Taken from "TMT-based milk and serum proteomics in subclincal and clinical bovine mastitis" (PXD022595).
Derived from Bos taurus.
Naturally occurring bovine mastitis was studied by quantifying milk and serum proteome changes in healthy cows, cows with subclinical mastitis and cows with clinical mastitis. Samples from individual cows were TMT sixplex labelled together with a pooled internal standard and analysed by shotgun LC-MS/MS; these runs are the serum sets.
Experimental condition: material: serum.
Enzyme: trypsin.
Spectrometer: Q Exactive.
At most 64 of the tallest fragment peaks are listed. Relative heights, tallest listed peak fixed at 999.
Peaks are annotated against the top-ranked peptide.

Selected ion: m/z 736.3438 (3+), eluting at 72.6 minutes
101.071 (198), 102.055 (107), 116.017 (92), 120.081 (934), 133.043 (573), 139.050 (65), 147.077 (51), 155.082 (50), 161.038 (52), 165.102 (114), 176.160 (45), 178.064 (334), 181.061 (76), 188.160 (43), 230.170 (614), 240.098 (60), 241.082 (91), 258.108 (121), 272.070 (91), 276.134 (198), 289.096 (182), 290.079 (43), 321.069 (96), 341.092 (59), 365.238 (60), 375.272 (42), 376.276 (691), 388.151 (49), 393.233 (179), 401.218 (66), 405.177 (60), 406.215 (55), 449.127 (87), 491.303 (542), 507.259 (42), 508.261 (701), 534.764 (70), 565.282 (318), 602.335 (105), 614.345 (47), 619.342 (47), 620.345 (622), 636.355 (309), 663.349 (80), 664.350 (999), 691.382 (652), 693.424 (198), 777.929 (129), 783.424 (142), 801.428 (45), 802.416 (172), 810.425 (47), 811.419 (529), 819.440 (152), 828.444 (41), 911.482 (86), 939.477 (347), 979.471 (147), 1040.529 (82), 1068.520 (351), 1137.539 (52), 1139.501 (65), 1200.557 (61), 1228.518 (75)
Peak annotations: 376.276 y1+ | 491.303 y2+ | 620.345 y3+ | 691.382 y4+ | 819.440 y5+ | 979.471 y6+ | 1139.501 y7+ | 393.233 b1+ | 508.261 b2+ | 565.282 b3+ | 664.350 b4+ | 811.419 b5+ | 939.477 b6+ | 1068.520 b7+ | 602.335 y3-H2O+ | 801.428 y5-H2O+ | 802.416 y5-NH3+ | 401.218 y5-H2O++ | 365.238 a1+ | 636.355 a4+ | 783.424 a5+ | 911.482 a6+ | 1040.529 a7+ | 240.098 internal-QE-H2O | 258.108 internal-QE | 272.070 internal-EC(cam)-H2O | 276.134 internal-FQ | 289.096 internal-C(cam)Q | 290.079 internal-EC(cam) | 321.069 internal-C(cam)C(cam) | 405.177 internal-FQE | 449.127 internal-C(cam)C(cam)Q | 101.071 imm(Q) | 102.055 imm(E) | 120.081 imm(F) | 133.043 imm(C(cam)) | 230.170 whole tag
Best hit: (tmt)-YN(deam)GVFQEC(cam)C(cam)QAEDK(tmt)
Probability: 99%
Modifications: a TMT 6/10/11-plex tag on the N-terminus, deamidation on N2, carbamidomethylation on C8, carbamidomethylation on C9 and a TMT 6/10/11-plex tag on K14 | Formula: C88[13C]8H145N21[15N]2O32S2 | Calculated monoisotopic mass: 2206.0077 Da | Precursor error: +0.9 ppm | Explained intensity: 84% | Organism: Bos taurus | Neutral mass: 2206.010 Da | Residues whose order the peaks leave open: none